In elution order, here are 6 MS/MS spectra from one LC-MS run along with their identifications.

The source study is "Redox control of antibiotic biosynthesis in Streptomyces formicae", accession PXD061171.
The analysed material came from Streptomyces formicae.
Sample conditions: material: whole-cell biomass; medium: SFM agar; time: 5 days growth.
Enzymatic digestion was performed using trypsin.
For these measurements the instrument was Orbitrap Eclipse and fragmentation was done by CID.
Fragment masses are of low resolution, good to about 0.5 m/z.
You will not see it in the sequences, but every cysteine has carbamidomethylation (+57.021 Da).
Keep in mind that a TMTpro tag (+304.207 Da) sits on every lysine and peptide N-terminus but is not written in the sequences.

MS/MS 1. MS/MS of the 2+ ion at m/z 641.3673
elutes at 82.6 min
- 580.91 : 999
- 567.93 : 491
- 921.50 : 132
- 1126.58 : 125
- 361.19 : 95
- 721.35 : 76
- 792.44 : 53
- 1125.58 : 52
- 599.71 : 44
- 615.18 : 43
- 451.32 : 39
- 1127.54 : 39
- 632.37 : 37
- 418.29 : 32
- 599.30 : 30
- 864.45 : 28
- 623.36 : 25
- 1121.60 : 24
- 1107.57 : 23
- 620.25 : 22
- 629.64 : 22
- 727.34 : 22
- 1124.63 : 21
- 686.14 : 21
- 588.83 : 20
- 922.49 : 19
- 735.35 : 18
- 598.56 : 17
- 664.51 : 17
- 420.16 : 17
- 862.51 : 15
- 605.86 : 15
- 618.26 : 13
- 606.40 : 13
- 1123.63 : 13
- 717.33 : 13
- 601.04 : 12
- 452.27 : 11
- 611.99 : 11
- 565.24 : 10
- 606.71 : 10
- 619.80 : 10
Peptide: LFVAGEWR (0.90)
Interpreted peaks:
921.50: b6
361.19: y2
792.44: b5
632.37: precursor-H2O++
418.29: b1
864.45: y7
1107.57: b7
922.49: b6 M+1

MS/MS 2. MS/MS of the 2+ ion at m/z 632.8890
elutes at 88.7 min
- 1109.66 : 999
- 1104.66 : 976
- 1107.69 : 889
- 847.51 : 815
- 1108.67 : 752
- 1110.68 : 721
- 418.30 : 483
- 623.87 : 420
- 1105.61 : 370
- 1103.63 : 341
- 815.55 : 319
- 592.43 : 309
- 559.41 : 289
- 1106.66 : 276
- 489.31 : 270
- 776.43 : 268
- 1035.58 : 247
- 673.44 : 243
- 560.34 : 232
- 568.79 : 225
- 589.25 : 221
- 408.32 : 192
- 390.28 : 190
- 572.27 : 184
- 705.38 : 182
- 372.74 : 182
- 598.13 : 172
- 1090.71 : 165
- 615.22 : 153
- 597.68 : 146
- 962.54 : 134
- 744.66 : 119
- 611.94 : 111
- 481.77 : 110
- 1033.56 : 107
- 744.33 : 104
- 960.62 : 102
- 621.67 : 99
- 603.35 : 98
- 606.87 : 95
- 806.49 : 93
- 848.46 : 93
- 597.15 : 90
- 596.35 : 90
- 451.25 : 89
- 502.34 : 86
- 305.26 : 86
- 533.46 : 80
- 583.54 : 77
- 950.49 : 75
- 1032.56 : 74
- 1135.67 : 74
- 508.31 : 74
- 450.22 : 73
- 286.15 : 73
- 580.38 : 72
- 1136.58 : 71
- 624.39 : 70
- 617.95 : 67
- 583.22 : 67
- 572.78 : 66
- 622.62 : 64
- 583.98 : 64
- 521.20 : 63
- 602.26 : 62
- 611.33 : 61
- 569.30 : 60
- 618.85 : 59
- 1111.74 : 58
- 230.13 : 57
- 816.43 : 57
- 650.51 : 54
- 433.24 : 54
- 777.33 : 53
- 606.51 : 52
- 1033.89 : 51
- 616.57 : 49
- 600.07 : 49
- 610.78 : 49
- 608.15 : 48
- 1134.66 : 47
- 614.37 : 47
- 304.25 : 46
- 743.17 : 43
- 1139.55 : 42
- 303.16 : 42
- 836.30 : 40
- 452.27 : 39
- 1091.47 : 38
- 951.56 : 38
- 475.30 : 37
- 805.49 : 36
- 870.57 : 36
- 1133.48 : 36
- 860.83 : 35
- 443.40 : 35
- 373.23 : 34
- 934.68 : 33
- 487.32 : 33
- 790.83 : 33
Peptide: LAALAAFAGR (0.99)
Interpreted peaks:
847.51: y9
418.30: b1
623.87: precursor-H2O++
815.55: b6
592.43: y6
489.31: b2
776.43: y8
673.44: b4
560.34: b3
390.28: a1
705.38: y7
1090.71: b9
962.54: b7
1033.56: b8
744.33: b5
848.46: y9 M+1
450.22: y4
286.15: y3-NH3
521.20: y5
816.43: b6 M+1
433.24: y4-NH3
777.33: y8 M+1
303.16: y3

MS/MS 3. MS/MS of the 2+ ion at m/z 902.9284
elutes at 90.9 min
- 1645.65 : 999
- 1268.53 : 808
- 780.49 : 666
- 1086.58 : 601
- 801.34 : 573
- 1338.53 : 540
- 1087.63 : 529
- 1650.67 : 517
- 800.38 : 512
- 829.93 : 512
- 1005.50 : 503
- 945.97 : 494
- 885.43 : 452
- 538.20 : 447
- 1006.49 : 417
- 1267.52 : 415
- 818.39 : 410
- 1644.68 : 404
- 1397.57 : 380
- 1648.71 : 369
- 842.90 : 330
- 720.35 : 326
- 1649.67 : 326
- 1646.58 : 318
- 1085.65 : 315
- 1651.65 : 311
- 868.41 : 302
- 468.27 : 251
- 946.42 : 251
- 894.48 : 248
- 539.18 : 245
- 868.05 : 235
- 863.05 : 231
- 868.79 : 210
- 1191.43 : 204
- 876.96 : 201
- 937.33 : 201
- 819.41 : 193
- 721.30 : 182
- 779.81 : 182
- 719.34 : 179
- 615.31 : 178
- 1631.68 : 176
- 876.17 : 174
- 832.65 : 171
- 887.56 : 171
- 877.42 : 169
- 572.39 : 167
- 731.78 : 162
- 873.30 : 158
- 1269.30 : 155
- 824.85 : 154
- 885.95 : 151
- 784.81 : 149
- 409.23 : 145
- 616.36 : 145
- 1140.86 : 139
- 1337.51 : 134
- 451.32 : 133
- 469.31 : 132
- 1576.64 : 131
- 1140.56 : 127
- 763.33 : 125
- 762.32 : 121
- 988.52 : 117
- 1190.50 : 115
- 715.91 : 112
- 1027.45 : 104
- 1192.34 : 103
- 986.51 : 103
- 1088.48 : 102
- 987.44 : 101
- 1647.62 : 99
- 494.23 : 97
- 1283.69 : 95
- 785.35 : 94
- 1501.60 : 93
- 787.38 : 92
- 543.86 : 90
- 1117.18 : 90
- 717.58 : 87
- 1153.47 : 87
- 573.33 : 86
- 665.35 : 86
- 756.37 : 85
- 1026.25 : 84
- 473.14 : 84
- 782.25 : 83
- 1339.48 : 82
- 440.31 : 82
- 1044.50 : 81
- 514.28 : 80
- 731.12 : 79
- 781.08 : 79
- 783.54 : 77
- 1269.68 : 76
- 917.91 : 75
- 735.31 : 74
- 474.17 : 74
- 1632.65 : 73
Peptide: YFFQDFDEYAR (0.90)
Interpreted peaks:
800.38: y6
1005.50: b5
538.20: y4
1267.52: b7
468.27: b1
615.31: b2
873.30: b4-NH3
409.23: y3
1337.51: y10
762.32: b3
988.52: b5-NH3
1190.50: y9
440.31: a1
783.54: y6-NH3

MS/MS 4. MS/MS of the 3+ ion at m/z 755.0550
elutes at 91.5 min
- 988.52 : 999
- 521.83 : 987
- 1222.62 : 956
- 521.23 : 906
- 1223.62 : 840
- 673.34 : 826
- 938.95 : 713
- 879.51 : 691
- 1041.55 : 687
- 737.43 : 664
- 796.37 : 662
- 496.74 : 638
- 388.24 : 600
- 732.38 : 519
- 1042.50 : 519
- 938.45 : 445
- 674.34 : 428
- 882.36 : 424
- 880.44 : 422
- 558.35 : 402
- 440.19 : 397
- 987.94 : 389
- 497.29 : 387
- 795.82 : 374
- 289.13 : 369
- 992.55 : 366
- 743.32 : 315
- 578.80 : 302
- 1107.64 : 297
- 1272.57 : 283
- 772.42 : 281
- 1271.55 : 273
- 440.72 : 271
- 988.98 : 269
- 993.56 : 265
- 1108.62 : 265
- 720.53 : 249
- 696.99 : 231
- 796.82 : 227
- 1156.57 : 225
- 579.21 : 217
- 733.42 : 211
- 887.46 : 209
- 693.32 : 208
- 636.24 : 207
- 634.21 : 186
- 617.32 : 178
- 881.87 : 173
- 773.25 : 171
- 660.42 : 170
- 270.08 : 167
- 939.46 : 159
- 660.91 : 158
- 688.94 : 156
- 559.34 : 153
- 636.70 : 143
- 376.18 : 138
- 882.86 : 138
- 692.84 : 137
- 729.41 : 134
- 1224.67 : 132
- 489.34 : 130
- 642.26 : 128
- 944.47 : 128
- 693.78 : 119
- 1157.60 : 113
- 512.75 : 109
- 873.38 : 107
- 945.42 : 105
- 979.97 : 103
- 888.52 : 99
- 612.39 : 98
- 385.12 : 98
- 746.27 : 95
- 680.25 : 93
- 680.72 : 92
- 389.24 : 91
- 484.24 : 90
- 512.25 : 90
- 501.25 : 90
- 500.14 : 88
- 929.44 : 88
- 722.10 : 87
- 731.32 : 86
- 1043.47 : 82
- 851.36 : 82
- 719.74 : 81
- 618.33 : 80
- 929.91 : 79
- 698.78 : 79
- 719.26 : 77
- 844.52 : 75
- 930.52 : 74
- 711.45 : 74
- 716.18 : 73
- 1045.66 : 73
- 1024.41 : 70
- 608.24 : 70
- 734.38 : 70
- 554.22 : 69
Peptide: ALQDFIDDPGDVDGLVNR (0.99)
Interpreted peaks:
1222.62: b8
521.23: y10++
1223.62: b8 M+1
673.34: y6
938.95: b15++
879.51: b5
1041.55: y10
737.43: b11-H2O++
796.37: b12++
388.24: y3
732.38: b4
1042.50: y10 M+1
674.34: y6 M+1
882.36: b14++
880.44: b5 M+1
558.35: y5
987.94: b16++
289.13: y2
992.55: b6
578.80: y11++
1107.64: b7
772.42: y7
1271.55: y12
993.56: b6 M+1
1156.57: y11
733.42: b4 M+1
887.46: y8
693.32: y13++
636.24: y12++
617.32: b3
773.25: y7 M+1
660.42: b9++
688.94: b10++
559.34: y5 M+1
376.18: b1
489.34: b2
944.47: y9 or y17++
1157.60: y11 M+1
888.52: y8 M+1
746.27: b11++
389.24: y3 M+1
484.24: y4-NH3
501.25: y4
929.44: b15-H2O++
618.33: b3 M+1
844.52: b13-H2O++
1024.41: y10-NH3
554.22: b7++

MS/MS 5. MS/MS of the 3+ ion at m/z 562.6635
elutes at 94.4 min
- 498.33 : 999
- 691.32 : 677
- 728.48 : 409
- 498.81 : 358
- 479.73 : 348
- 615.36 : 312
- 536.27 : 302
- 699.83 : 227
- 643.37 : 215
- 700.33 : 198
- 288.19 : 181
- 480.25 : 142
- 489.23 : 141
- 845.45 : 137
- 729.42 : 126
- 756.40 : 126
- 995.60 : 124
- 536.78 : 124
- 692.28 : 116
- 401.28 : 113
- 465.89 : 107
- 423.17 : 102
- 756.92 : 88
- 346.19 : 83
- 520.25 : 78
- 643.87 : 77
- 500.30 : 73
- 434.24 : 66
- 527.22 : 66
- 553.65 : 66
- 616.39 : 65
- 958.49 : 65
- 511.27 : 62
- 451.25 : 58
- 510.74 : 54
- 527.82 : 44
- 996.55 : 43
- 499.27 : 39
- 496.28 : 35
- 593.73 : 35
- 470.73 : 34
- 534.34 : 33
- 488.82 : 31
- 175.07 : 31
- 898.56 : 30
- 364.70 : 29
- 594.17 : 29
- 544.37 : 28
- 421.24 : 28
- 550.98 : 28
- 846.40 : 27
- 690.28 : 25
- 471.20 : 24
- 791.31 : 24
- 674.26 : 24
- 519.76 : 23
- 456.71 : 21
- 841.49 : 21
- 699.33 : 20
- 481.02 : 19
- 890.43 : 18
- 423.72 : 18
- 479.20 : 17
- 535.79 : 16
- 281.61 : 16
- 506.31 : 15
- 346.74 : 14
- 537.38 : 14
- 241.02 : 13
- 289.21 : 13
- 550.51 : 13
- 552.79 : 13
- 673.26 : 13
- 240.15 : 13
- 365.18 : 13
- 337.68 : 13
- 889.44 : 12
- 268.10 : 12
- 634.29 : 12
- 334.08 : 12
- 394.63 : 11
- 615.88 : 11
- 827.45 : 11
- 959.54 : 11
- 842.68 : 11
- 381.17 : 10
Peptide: EQEPGLLDVLIR (0.99)
Interpreted peaks:
498.33: y9++
691.32: b3
728.48: y6
479.73: b6++
615.36: y5
536.27: b7++
699.83: b10++
643.37: b9++
288.19: y2
489.23: y9-H2O++
845.45: b5
729.42: y6 M+1
756.40: b11++
995.60: y9
692.28: b3 M+1
401.28: y3
423.17: b5++
346.19: b3++
500.30: y4
434.24: b1
958.49: b6
996.55: y9 M+1
470.73: b6-H2O++
534.34: a2
175.07: y1
898.56: y8
364.70: y6++
544.37: b2-H2O
421.24: y7++
846.40: b5 M+1
841.49: y7
959.54: b6 M+1
842.68: y7 M+1

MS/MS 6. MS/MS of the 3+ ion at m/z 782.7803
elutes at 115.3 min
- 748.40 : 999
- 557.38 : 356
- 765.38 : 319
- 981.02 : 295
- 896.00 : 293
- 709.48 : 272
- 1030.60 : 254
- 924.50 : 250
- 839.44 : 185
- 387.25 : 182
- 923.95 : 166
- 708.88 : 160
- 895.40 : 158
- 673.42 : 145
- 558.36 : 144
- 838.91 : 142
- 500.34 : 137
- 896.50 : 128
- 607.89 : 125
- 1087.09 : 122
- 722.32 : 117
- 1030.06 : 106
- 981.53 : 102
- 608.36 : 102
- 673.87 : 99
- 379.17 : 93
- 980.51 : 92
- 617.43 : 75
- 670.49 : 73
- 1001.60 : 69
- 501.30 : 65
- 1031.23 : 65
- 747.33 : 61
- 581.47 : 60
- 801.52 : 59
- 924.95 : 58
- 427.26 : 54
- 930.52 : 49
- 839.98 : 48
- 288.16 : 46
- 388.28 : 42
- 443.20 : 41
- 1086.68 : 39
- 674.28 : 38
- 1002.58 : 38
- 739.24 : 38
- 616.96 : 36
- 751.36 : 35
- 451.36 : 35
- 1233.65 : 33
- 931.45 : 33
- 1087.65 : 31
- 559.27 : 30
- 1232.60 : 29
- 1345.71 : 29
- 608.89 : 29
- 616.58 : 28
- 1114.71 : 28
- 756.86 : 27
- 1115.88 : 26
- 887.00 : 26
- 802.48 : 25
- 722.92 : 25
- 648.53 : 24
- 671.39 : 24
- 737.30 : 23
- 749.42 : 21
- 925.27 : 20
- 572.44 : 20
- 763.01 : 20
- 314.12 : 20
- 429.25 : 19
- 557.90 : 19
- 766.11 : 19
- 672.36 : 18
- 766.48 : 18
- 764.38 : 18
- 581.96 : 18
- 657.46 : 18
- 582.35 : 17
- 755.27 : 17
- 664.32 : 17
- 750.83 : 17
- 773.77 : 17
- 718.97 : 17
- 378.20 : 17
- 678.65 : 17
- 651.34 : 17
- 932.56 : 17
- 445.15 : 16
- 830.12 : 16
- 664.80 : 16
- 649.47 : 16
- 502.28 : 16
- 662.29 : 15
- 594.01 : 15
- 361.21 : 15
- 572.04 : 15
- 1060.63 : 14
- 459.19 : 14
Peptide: VLVVDDDTALAEMLGIVLR (0.90)
Interpreted peaks:
557.38: y5
981.02: b16++
839.44: b13++
387.25: y3
923.95: b15++
708.88: b11++
895.40: b14++
673.42: b10++
500.34: y4
607.89: b9-H2O++
1087.09: b18++
1030.06: b17++
670.49: y6
1001.60: y9
801.52: y7
930.52: y8
288.16: y2
388.28: y3 M+1
1002.58: y9 M+1
616.96: b9++
931.45: y8 M+1
1232.60: b9
1345.71: b10
1114.71: y10
802.48: y7 M+1
671.39: y6 M+1